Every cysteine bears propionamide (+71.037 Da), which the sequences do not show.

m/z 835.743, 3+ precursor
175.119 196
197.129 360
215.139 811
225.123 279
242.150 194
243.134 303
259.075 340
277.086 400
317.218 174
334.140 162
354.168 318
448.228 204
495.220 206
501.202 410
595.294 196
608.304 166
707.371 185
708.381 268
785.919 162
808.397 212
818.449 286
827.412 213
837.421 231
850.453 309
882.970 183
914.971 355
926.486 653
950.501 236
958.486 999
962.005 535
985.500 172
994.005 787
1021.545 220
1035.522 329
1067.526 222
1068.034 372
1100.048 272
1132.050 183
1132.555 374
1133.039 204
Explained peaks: 215.14 (a2), 225.12 (b2-H2O), 243.13 (b2), 259.08 (internal-EM[Oxidation]-H2O), 277.09 (internal-EM[Oxidation]), 317.22 (y3), 354.17 (b3-H2O), 501.20 (b4-H2O), 595.29 (y5), 708.38 (y6), 785.92 (y14 2+), 818.45 (y15-CH4SO 2+), 837.42 (y7), 850.45 (y15 2+), 882.97 (y16-CH4SO 2+), 914.97 (y16 2+), 926.49 (y17-CH4SO 2+), 950.50 (y8), 958.49 (y17 2+), 962.01 (y18-CH4SO 2+), 985.50 (y18-NH3 2+), 994.01 (y18 2+), 1021.55 (y9), 1035.52 (y19-CH4SO 2+), 1067.53 (y19 2+), 1068.03 (y19 2+ isotope), 1100.05 (y20-CH4SO 2+), 1132.05 (y20 2+), 1132.56 (y20 2+ isotope)
Candidate: EIEM[Oxidation]ASEERPPAQALEIMM[Oxidation]GLK
Match probability: 55%
Also possible: EIEM[Oxidation]ASEERPPAQALEIM[Oxidation]MGLK (confidence 45%)

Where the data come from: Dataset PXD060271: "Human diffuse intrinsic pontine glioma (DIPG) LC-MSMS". Organism(s): Homo sapiens. Peptides were produced with trypsin as the protease. Peptides were fragmented with HCD and the spectra were recorded on Q Exactive HF.